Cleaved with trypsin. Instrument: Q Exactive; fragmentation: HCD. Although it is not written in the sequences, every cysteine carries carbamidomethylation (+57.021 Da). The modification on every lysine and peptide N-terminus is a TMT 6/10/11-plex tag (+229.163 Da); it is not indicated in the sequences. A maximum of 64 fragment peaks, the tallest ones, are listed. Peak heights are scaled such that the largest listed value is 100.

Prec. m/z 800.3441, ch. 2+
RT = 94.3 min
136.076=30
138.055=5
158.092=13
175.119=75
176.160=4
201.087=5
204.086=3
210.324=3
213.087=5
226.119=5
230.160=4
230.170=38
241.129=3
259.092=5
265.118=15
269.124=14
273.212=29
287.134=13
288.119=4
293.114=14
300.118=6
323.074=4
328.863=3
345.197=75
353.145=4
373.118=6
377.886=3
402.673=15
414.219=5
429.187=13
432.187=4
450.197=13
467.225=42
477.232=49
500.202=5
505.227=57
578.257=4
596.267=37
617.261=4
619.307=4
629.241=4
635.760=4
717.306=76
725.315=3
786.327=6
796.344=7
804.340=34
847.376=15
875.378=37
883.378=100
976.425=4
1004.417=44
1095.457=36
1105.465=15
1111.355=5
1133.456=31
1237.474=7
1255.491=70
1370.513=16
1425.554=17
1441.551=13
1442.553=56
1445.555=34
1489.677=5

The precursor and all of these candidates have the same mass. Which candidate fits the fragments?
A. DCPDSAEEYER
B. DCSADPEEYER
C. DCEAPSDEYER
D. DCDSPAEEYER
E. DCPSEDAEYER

A.

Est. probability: 0.99
Fragment matches: y1 +R (175.119); y3 +YE (467.225); y4 +E (596.267); y5 +E (725.315); y6 +A (796.344); y7 +S (883.378); y9 +PD (1095.457); y10 +C (1255.491); b1 +D (345.197); b2 +C (505.227); b4 +PD (717.306); b5 +S (804.340); b6 +A (875.378); b7 +E (1004.417); b8 +E (1133.456); b10 +YE (1425.554); y1-NH3 (158.092); y2-NH3 (287.134); y3-NH3 (450.197); y4-H2O (578.257); y10-H2O (1237.474); b5-H2O (786.327); a2 (477.232); a6 (847.376); a7 (976.425); a8 (1105.465); int(AE) (201.087); int(PD) (213.087); int(EE) (259.092); int(EY-CO) (265.118); int(SAE) (288.119); int(EY) (293.114); int(PDS) (300.118); int(CPD) (373.118); int(PDSAE) (500.202); int(PDSAEE) (629.241); imm. Y (136.076); intact tag (230.170)